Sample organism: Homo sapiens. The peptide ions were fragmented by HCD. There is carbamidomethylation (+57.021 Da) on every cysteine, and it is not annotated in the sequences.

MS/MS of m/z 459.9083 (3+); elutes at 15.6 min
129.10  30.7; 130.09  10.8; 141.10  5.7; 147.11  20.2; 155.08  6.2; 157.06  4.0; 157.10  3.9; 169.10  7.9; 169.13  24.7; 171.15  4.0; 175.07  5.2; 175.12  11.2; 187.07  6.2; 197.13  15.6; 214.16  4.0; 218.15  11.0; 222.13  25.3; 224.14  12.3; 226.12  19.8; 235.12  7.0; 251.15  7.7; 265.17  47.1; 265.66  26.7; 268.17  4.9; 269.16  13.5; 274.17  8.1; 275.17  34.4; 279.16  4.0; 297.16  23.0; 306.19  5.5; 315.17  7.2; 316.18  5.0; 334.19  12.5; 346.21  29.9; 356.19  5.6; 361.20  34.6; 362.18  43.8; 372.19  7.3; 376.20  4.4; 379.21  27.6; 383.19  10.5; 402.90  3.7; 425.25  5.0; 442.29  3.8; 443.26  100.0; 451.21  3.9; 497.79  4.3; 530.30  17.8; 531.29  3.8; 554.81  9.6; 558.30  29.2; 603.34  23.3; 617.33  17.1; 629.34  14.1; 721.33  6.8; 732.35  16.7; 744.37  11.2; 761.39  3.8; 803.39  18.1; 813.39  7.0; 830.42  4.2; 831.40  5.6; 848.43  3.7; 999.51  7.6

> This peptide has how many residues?
The peptide has 14 residues.

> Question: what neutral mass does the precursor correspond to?
That works out to 1376.703 Da: (m/z − 1.00728) × 3.

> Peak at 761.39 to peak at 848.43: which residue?
Spacing 87.04 -> serine (S), residue mass 87.03.

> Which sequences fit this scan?
QLHPVADSSPAGAK
Match probability: 99%
Other possibilities: none

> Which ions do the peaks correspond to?
147.11 (y1), 218.15 (y2), 275.17 (y3), 346.21 (y4), 443.26 (y5), 222.13 (y5++), 617.33 (y7), 732.35 (y8), 803.39 (y9), 999.51 (y11), 379.21 (b3), 761.39 (b7), 848.43 (b8), 129.10 (y1-H2O), 130.09 (y1-NH3), 224.14 (b2-H2O), 361.20 (b3-H2O), 362.18 (b3-NH3), 558.30 (b5-NH3), 279.16 (b5-H2O++), 629.34 (b6-NH3), 744.37 (b7-NH3), 372.19 (b7-H2O++), 830.42 (b8-H2O), 831.40 (b8-NH3), 214.16 (a2), 141.10 (int PA-CO), 157.06 (int SS-H2O), 169.10 (int PA), 169.13 (int PV-CO), 175.07 (int SS), 187.07 (int AD), 197.13 (int PV), 226.12 (int PAG), 235.12 (int HP), 251.15 (int LH), 268.17 (int PVA), 297.16 (int PAGA), 334.19 (int HPV), 383.19 (int PVAD)

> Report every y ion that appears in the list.
y1, y2, y3, y4, y5, y7, y8, y9 and y11.

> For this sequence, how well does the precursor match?
Expected m/z 459.9089; deviation -1.3 ppm.